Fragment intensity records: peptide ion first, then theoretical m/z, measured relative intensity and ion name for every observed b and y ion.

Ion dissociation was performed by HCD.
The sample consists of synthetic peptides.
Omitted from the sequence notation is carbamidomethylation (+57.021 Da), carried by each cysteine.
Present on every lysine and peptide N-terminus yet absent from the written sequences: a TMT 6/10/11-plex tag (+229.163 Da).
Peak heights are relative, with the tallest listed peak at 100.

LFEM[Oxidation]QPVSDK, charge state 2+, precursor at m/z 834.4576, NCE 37
343.254(78) (b1)
376.276(100) (y1)
387.732(1) (y5^2)
490.323(33) (b2)
491.303(18) (y2)
578.335(39) (y3)
619.365(60) (b3)
677.403(7) (y4)
766.401(7) (b4)
774.456(94) (y5)
894.459(7) (b5)
902.514(8) (y6)
1049.550(1) (y7)
1090.580(1) (b7)
1292.639(2) (b9)
1325.661(1) (y9)

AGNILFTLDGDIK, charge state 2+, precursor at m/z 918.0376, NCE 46
301.207(24) (b1)
358.229(27) (b2)
376.276(31) (y1)
472.272(100) (b3)
489.360(29) (y2)
585.356(34) (b4)
604.387(2) (y3)
661.408(8) (y4)
698.440(17) (b5)
776.435(2) (y5)
845.508(4) (b6)
946.556(1) (b7)

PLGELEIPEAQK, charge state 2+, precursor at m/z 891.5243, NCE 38
327.223(4) (b1)
376.276(43) (y1)
440.307(28) (b2)
497.328(17) (b3)
504.334(19) (y2)
575.371(31) (y3)
626.371(41) (b4)
704.414(3) (y4)
739.455(23) (b5)
801.467(100) (y5)
868.498(85) (b6)
914.551(15) (y6)
981.582(36) (b7)
1043.593(7) (y7)
1156.677(6) (y8)
1207.677(4) (b9)
1278.714(2) (b10)
1285.720(2) (y9)
1342.742(5) (y10)
1406.773(1) (b11)

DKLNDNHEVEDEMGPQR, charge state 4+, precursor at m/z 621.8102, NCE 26
175.119(3) (y1)
294.650(3) (y5^2)
400.230(5) (y3)
432.575(22) (b7^3)
457.252(20) (y4)
475.589(100) (b8^3)
508.612(49) (b9^3)
522.808(37) (b5^2)
551.626(28) (b10^3)
579.830(23) (b6^2)
588.292(15) (y5)
589.969(28) (b11^3)
632.983(41) (b12^3)
648.359(13) (b7^2)
676.663(8) (b13^3)
695.670(7) (b14^3)
712.880(6) (b8^2)
717.335(11) (y6)
720.812(14) (y12^2)
832.362(14) (y7)
948.971(5) (b12^2)
961.404(21) (y8)
1060.473(21) (y9)
1189.515(4) (y10)

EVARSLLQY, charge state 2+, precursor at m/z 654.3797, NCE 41
182.081(38) (y1)
310.140(15) (y2)
343.213(65) (b4^2)
359.213(92) (b1)
386.729(50) (b5^2)
425.743(8) (y7^2)
443.271(42) (b6^2)
458.281(100) (b2)
499.813(46) (b7^2)
529.318(88) (b3)
563.843(62) (b8^2)
685.419(12) (b4)
772.451(12) (b5)
779.441(15) (y6)
850.478(96) (y7)
885.536(27) (b6)
949.547(96) (y8)
998.620(23) (b7)

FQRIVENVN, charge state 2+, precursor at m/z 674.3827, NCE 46
133.061(67) (y1)
232.129(7) (y2)
377.239(100) (b1)
387.745(17) (b4^2)
437.279(27) (b5^2)
501.800(40) (b6^2)
505.297(83) (b2)
558.822(30) (b7^2)
661.398(20) (b3)
774.482(13) (b4)
873.551(10) (b5)
1002.593(17) (b6)
1116.636(17) (b7)

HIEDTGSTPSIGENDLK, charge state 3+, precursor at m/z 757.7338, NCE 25
305.182(1) (b3^2)
359.718(1) (y4^2)
362.695(3) (b4^2)
367.229(4) (b1)
376.276(38) (y1)
413.219(5) (b5^2)
441.730(15) (b6^2)
452.750(2) (y6^2)
480.313(5) (b2)
485.246(12) (b7^2)
489.360(33) (y2)
509.293(12) (y7^2)
535.769(14) (b8^2)
552.809(2) (y8^2)
584.296(2) (b9^2)
601.335(100) (y9^2)
604.387(21) (y3)
609.356(5) (b3)
627.812(18) (b10^2)
651.859(9) (y10^2)
684.354(4) (b11^2)
712.865(6) (b12^2)
718.430(34) (y4)
724.383(13) (b4)
777.386(5) (b13^2)
825.430(7) (b5)
834.407(2) (b14^2)
847.472(19) (y5)
882.452(16) (b6)
891.921(6) (b15^2)
904.494(100) (y6)
948.463(2) (b16^2)
969.484(18) (b7)
1017.578(12) (y7)
1070.532(63) (b8)
1104.610(8) (y8)
1201.663(38) (y9)
1254.616(8) (b10)
1367.700(5) (b11)
1424.722(2) (b12)
1553.765(1) (b13)

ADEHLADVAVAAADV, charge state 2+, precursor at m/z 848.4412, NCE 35
233.113(2) (y2)
301.207(1) (b1)
416.234(5) (b2)
491.246(100) (b7^2)
540.780(38) (b8^2)
545.277(4) (b3)
576.306(50) (y12^2)
625.833(8) (b10^2)
661.351(3) (b11^2)
682.336(9) (b4)
795.420(4) (b5)
866.457(1) (b6)
981.484(6) (b7)
1080.552(2) (b8)
1151.605(2) (y12)

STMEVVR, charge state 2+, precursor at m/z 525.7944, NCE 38
175.119(99) (y1)
274.187(7) (y2)
317.202(11) (b1)
373.256(28) (y3)
418.250(15) (b2)
502.298(4) (y4)
549.290(26) (b3)
633.339(6) (y5)
678.333(100) (b4)
734.387(10) (y6)
777.401(50) (b5)
876.470(14) (b6)